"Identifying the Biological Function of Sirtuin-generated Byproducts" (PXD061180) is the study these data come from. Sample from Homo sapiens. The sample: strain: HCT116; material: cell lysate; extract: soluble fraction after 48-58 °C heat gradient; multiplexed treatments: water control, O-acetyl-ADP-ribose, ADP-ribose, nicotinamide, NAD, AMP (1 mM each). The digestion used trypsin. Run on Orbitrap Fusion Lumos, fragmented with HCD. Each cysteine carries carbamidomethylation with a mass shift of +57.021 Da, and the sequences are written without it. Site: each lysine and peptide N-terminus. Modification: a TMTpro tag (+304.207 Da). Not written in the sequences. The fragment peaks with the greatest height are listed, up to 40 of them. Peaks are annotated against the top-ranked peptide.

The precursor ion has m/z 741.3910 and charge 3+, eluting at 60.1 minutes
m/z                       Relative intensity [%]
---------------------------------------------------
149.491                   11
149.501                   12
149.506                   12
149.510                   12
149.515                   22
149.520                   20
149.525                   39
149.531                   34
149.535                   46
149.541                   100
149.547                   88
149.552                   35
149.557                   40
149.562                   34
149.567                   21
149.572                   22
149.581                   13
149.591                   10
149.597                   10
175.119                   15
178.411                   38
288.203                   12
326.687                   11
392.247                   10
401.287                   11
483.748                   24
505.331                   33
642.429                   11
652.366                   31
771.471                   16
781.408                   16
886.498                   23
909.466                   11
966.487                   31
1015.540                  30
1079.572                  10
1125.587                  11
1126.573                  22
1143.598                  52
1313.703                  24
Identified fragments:
ion	m/z
y1 +R	175.12
y2 +L	288.20
y3 +L	401.29
y5 +QL	642.43
y6 +E	771.47
y7 +D	886.50
y8 +E	1015.54
y9 +Q	1143.60
y11 +GI	1313.70
b1 +S	392.25
b2 +L	505.33
b3 +M[Oxidation]	652.37
b4 +E	781.41
b5 +Q	909.47
b6 +G	966.49
b7 +I	1079.57
y9-H2O	1125.59
y9-NH3	1126.57
Peptide call: SLM[Oxidation]EQGIQEDEQLLLR
Assignment confidence: confident, 99%
Other possibilities: n/a
Formula: C88[13C]7H161N23[15N]2O33S; Error: -3.3 ppm; Intensity explained: 36%; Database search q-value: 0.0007; Protein: Fermitin family homolog 1 (FERMT1, Q9BQL6)